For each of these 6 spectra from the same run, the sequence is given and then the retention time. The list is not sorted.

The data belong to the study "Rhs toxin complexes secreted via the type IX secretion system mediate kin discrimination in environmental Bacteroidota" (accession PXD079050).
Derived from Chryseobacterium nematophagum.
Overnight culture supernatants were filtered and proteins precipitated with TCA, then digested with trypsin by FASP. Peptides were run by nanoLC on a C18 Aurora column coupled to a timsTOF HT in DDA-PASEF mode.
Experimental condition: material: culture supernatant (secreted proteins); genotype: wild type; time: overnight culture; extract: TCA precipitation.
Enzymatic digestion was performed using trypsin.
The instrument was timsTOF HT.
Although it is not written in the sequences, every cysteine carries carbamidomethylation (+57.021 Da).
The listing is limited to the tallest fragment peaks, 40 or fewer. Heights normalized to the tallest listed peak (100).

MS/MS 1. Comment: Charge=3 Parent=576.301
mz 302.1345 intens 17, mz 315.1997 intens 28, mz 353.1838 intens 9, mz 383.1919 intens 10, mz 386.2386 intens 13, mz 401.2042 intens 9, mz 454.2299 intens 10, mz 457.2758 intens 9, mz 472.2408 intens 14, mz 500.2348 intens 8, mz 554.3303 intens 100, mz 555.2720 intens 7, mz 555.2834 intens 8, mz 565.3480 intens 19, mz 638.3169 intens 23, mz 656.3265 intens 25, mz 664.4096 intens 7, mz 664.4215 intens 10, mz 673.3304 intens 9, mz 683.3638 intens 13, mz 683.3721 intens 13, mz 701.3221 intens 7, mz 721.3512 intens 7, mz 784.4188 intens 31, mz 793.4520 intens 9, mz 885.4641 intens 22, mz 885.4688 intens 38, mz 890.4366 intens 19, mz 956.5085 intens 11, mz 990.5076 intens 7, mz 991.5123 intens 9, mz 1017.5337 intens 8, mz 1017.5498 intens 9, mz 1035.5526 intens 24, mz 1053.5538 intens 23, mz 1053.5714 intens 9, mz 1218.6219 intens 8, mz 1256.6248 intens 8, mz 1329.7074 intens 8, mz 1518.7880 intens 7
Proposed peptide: TAEVATTPATTEPAAPAK [very strong]
Assignments:
mz 302.1345 intens 17 (b3), mz 315.1997 intens 28 (y3), mz 353.1838 intens 9 (unknown), mz 383.1919 intens 10 (b4-H2O), mz 386.2386 intens 13 (y4), mz 401.2042 intens 9 (b4), mz 454.2299 intens 10 (b5-H2O), mz 457.2758 intens 9 (y5), mz 472.2408 intens 14 (b5), mz 500.2348 intens 8 (int PATTE), mz 554.3303 intens 100 (y6), mz 555.2720 intens 7 (b6-H2O), mz 555.2834 intens 8 (unknown), mz 565.3480 intens 19 (unknown), mz 638.3169 intens 23 (unknown), mz 656.3265 intens 25 (b7-H2O), mz 664.4096 intens 7 (unknown), mz 664.4215 intens 10 (unknown), mz 673.3304 intens 9 (unknown), mz 683.3638 intens 13 (unknown), mz 683.3721 intens 13 (y7), mz 701.3221 intens 7 (unknown), mz 721.3512 intens 7 (unknown), mz 784.4188 intens 31 (y8), mz 793.4520 intens 9 (unknown), mz 885.4641 intens 22 (unknown), mz 885.4688 intens 38 (y9), mz 890.4366 intens 19 (unknown), mz 956.5085 intens 11 (y10), mz 990.5076 intens 7 (unknown), mz 991.5123 intens 9 (unknown), mz 1017.5337 intens 8 (unknown), mz 1017.5498 intens 9 (unknown), mz 1035.5526 intens 24 (y11-H2O), mz 1053.5538 intens 23 (y11), mz 1053.5714 intens 9 (unknown), mz 1218.6219 intens 8 (unknown), mz 1256.6248 intens 8 (unknown), mz 1329.7074 intens 8 (unknown), mz 1518.7880 intens 7 (unknown)
Retention time: 26.3 min

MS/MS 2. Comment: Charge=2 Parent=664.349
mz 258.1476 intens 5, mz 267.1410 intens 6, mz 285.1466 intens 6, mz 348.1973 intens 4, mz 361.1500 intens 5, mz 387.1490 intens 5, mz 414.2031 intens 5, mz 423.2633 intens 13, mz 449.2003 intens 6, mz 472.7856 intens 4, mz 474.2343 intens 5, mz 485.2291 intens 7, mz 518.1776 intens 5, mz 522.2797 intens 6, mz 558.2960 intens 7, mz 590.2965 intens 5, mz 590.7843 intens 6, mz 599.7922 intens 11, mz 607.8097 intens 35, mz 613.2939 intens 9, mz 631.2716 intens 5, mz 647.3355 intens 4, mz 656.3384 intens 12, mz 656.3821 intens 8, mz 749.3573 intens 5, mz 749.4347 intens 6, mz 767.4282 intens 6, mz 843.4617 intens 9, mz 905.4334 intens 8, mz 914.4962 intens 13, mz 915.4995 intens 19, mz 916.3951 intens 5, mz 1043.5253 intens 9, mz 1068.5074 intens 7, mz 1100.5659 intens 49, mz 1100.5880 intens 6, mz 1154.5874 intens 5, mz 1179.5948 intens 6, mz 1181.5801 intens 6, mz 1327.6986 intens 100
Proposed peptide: LNGEAYKEYLK [very strong]
Assignments:
mz 258.1476 intens 5 (int KE), mz 267.1410 intens 6 (b3-H2O), mz 285.1466 intens 6 (unknown), mz 348.1973 intens 4 (unknown), mz 361.1500 intens 5 (unknown), mz 387.1490 intens 5 (unknown), mz 414.2031 intens 5 (b4), mz 423.2633 intens 13 (y3), mz 449.2003 intens 6 (unknown), mz 472.7856 intens 4 (unknown), mz 474.2343 intens 5 (unknown), mz 485.2291 intens 7 (b5), mz 518.1776 intens 5 (unknown), mz 522.2797 intens 6 (y8++), mz 558.2960 intens 7 (unknown), mz 590.2965 intens 5 (unknown), mz 590.7843 intens 6 (unknown), mz 599.7922 intens 11 (unknown), mz 607.8097 intens 35 (y10++), mz 613.2939 intens 9 (unknown), mz 631.2716 intens 5 (b6-NH3), mz 647.3355 intens 4 (unknown), mz 656.3384 intens 12 (unknown), mz 656.3821 intens 8 (unknown), mz 749.3573 intens 5 (unknown), mz 749.4347 intens 6 (unknown), mz 767.4282 intens 6 (unknown), mz 843.4617 intens 9 (y6), mz 905.4334 intens 8 (b8), mz 914.4962 intens 13 (y7), mz 915.4995 intens 19 (unknown), mz 916.3951 intens 5 (unknown), mz 1043.5253 intens 9 (y8), mz 1068.5074 intens 7 (b9), mz 1100.5659 intens 49 (y9), mz 1100.5880 intens 6 (unknown), mz 1154.5874 intens 5 (unknown), mz 1179.5948 intens 6 (unknown), mz 1181.5801 intens 6 (b10), mz 1327.6986 intens 100 (p)
Retention time: 30.1 min

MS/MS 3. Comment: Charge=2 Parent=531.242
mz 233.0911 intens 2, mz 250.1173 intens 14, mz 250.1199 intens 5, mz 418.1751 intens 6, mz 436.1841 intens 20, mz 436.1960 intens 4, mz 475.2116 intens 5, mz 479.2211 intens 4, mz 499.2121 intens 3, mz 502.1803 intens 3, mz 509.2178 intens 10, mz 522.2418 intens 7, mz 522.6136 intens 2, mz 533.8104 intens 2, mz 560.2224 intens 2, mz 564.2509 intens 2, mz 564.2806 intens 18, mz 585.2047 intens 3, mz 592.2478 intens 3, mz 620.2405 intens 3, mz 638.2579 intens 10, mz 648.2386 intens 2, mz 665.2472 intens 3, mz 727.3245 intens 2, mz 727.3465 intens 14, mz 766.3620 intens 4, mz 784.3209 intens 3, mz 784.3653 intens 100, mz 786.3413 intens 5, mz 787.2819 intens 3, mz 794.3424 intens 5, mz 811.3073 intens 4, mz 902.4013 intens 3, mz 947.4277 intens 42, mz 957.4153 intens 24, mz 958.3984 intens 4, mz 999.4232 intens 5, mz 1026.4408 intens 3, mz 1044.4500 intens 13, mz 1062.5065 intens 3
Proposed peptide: NYGYKCEK [very strong]
Assignments:
mz 233.0911 intens 2 (unknown), mz 250.1173 intens 14 (unknown), mz 250.1199 intens 5 (a2), mz 418.1751 intens 6 (y3-H2O), mz 436.1841 intens 20 (y3), mz 436.1960 intens 4 (unknown), mz 475.2116 intens 5 (unknown), mz 479.2211 intens 4 (unknown), mz 499.2121 intens 3 (unknown), mz 502.1803 intens 3 (unknown), mz 509.2178 intens 10 (int GYKC), mz 522.2418 intens 7 (unknown), mz 522.6136 intens 2 (unknown), mz 533.8104 intens 2 (unknown), mz 560.2224 intens 2 (unknown), mz 564.2509 intens 2 (unknown), mz 564.2806 intens 18 (y4), mz 585.2047 intens 3 (unknown), mz 592.2478 intens 3 (unknown), mz 620.2405 intens 3 (unknown), mz 638.2579 intens 10 (unknown), mz 648.2386 intens 2 (unknown), mz 665.2472 intens 3 (unknown), mz 727.3245 intens 2 (unknown), mz 727.3465 intens 14 (y5), mz 766.3620 intens 4 (y6-H2O), mz 784.3209 intens 3 (unknown), mz 784.3653 intens 100 (y6), mz 786.3413 intens 5 (unknown), mz 787.2819 intens 3 (unknown), mz 794.3424 intens 5 (unknown), mz 811.3073 intens 4 (unknown), mz 902.4013 intens 3 (unknown), mz 947.4277 intens 42 (y7), mz 957.4153 intens 24 (unknown), mz 958.3984 intens 4 (unknown), mz 999.4232 intens 5 (unknown), mz 1026.4408 intens 3 (unknown), mz 1044.4500 intens 13 (unknown), mz 1062.5065 intens 3 (unknown)
Retention time: 17.2 min

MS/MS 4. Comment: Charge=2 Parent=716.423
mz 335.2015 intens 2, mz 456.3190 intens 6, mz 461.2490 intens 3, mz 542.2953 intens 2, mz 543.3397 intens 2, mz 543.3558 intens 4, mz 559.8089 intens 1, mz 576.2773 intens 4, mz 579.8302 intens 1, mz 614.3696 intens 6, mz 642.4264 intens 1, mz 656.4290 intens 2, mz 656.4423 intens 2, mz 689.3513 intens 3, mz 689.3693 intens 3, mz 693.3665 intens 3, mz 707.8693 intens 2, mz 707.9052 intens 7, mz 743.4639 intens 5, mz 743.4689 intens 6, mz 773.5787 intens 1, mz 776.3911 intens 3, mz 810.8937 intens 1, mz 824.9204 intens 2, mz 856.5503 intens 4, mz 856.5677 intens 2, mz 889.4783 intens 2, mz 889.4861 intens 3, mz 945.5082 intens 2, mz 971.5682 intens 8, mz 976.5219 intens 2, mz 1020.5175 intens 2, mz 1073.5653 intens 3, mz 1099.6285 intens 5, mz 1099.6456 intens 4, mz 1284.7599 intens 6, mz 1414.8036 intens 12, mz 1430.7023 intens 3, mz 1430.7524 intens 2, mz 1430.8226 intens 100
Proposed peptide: FGKQDLSISPIVK [strong]
Assignments:
mz 335.2015 intens 2 (unknown), mz 456.3190 intens 6 (y4), mz 461.2490 intens 3 (b4), mz 542.2953 intens 2 (unknown), mz 543.3397 intens 2 (unknown), mz 543.3558 intens 4 (y5), mz 559.8089 intens 1 (unknown), mz 576.2773 intens 4 (b5), mz 579.8302 intens 1 (unknown), mz 614.3696 intens 6 (y11++), mz 642.4264 intens 1 (unknown), mz 656.4290 intens 2 (y6), mz 656.4423 intens 2 (unknown), mz 689.3513 intens 3 (unknown), mz 689.3693 intens 3 (b6), mz 693.3665 intens 3 (unknown), mz 707.8693 intens 2 (unknown), mz 707.9052 intens 7 (p-NH3++), mz 743.4639 intens 5 (y7), mz 743.4689 intens 6 (unknown), mz 773.5787 intens 1 (unknown), mz 776.3911 intens 3 (b7), mz 810.8937 intens 1 (unknown), mz 824.9204 intens 2 (unknown), mz 856.5503 intens 4 (y8), mz 856.5677 intens 2 (unknown), mz 889.4783 intens 2 (b8), mz 889.4861 intens 3 (unknown), mz 945.5082 intens 2 (unknown), mz 971.5682 intens 8 (y9), mz 976.5219 intens 2 (b9), mz 1020.5175 intens 2 (unknown), mz 1073.5653 intens 3 (b10), mz 1099.6285 intens 5 (y10), mz 1099.6456 intens 4 (unknown), mz 1284.7599 intens 6 (y12), mz 1414.8036 intens 12 (unknown), mz 1430.7023 intens 3 (unknown), mz 1430.7524 intens 2 (unknown), mz 1430.8226 intens 100 (unknown)
Retention time: 37.6 min

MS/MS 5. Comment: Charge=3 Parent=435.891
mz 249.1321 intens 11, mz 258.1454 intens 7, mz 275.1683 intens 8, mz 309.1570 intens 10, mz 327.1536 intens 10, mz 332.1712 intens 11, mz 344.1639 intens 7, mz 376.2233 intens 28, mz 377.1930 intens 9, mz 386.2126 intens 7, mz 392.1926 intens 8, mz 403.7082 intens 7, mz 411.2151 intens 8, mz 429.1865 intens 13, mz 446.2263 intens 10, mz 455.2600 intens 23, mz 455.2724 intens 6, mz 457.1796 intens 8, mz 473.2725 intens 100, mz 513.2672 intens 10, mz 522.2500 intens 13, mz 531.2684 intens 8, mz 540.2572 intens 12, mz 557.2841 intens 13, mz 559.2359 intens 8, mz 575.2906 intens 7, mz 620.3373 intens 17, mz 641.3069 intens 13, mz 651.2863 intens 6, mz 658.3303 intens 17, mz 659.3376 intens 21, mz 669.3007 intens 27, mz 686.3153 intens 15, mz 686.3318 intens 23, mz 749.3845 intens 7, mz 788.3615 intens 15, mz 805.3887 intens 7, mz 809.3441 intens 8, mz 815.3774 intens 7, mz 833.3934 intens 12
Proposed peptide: KHYQEFPTQK [very strong]
Assignments:
mz 249.1321 intens 11 (b2-NH3), mz 258.1454 intens 7 (y2-NH3), mz 275.1683 intens 8 (y2), mz 309.1570 intens 10 (unknown), mz 327.1536 intens 10 (unknown), mz 332.1712 intens 11 (unknown), mz 344.1639 intens 7 (unknown), mz 376.2233 intens 28 (y3), mz 377.1930 intens 9 (unknown), mz 386.2126 intens 7 (unknown), mz 392.1926 intens 8 (unknown), mz 403.7082 intens 7 (unknown), mz 411.2151 intens 8 (b3-H2O), mz 429.1865 intens 13 (int HYQ), mz 446.2263 intens 10 (unknown), mz 455.2600 intens 23 (y4-H2O), mz 455.2724 intens 6 (unknown), mz 457.1796 intens 8 (unknown), mz 473.2725 intens 100 (y4), mz 513.2672 intens 10 (unknown), mz 522.2500 intens 13 (unknown), mz 531.2684 intens 8 (unknown), mz 540.2572 intens 12 (b4-NH3), mz 557.2841 intens 13 (b4), mz 559.2359 intens 8 (unknown), mz 575.2906 intens 7 (unknown), mz 620.3373 intens 17 (y5), mz 641.3069 intens 13 (unknown), mz 651.2863 intens 6 (unknown), mz 658.3303 intens 17 (a5), mz 659.3376 intens 21 (unknown), mz 669.3007 intens 27 (b5-NH3), mz 686.3153 intens 15 (unknown), mz 686.3318 intens 23 (b5), mz 749.3845 intens 7 (y6), mz 788.3615 intens 15 (unknown), mz 805.3887 intens 7 (unknown), mz 809.3441 intens 8 (unknown), mz 815.3774 intens 7 (b6-H2O), mz 833.3934 intens 12 (b6)
Retention time: 18.8 min

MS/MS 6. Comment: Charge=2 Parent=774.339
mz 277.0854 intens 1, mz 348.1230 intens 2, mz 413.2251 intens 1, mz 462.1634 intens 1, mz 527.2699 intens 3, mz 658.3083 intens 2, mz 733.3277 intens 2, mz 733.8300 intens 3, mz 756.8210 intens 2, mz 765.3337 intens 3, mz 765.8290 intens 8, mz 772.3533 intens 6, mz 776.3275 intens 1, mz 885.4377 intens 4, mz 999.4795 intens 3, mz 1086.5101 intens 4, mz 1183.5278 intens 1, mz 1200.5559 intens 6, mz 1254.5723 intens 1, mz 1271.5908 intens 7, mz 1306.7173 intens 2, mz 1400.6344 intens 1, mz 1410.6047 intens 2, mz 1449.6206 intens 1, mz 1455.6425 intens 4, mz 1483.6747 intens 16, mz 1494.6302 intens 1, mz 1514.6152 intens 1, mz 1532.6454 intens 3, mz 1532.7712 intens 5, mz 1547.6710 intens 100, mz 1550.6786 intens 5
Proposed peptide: M(+15.99)EANSNLNMNHTR [very strong]
Assignments:
mz 277.0854 intens 1 (b2), mz 348.1230 intens 2 (b3), mz 413.2251 intens 1 (y3), mz 462.1634 intens 1 (b4), mz 527.2699 intens 3 (y4), mz 658.3083 intens 2 (y5), mz 733.3277 intens 2 (unknown), mz 733.8300 intens 3 (unknown), mz 756.8210 intens 2 (unknown), mz 765.3337 intens 3 (p-H2O++), mz 765.8290 intens 8 (p-NH3++), mz 772.3533 intens 6 (y6), mz 776.3275 intens 1 (b7), mz 885.4377 intens 4 (y7), mz 999.4795 intens 3 (y8), mz 1086.5101 intens 4 (y9), mz 1183.5278 intens 1 (y10-NH3), mz 1200.5559 intens 6 (y10), mz 1254.5723 intens 1 (y11-NH3), mz 1271.5908 intens 7 (y11), mz 1306.7173 intens 2 (unknown), mz 1400.6344 intens 1 (y12), mz 1410.6047 intens 2 (unknown), mz 1449.6206 intens 1 (unknown), mz 1455.6425 intens 4 (unknown), mz 1483.6747 intens 16 (unknown), mz 1494.6302 intens 1 (unknown), mz 1514.6152 intens 1 (unknown), mz 1532.6454 intens 3 (unknown), mz 1532.7712 intens 5 (unknown), mz 1547.6710 intens 100 (p), mz 1550.6786 intens 5 (unknown)
Retention time: 18.9 min